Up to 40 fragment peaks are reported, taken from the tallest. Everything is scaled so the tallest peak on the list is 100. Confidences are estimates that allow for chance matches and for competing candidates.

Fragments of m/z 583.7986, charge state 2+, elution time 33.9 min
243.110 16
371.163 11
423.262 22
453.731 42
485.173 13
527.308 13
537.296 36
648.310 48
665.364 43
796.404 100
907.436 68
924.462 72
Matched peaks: 423.26: y3 +YLK, 665.36: y5 +QN, 796.40: y6 +M, 924.46: y7 +Q, 907.44: y7-NH3, 243.11: internal-QN
Candidate peptides:
1. EIQMQNYLK, probability 99%
Modifications: none
Formula: C51H83N13O16S
Calculated mass: 1165.5801 Da
Cleavages seen: 4 of 8
Protein match: Protein MET1, chloroplastic (MET1, Q94BS2)
Organism: Arabidopsis thaliana
Precursor neutral mass: 1165.583 Da
Order not shown by the fragments: E1-I2, Q5-N6, Y7-K9

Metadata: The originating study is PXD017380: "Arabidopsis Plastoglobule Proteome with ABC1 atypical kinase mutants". The sample was sourced from Arabidopsis thaliana. Sample conditions: strain: Col-0; time: 2.5 weeks growth; medium: soil, 16 hour photoperiod. Digestion enzyme: trypsin. Analysis was carried out on Q Exactive.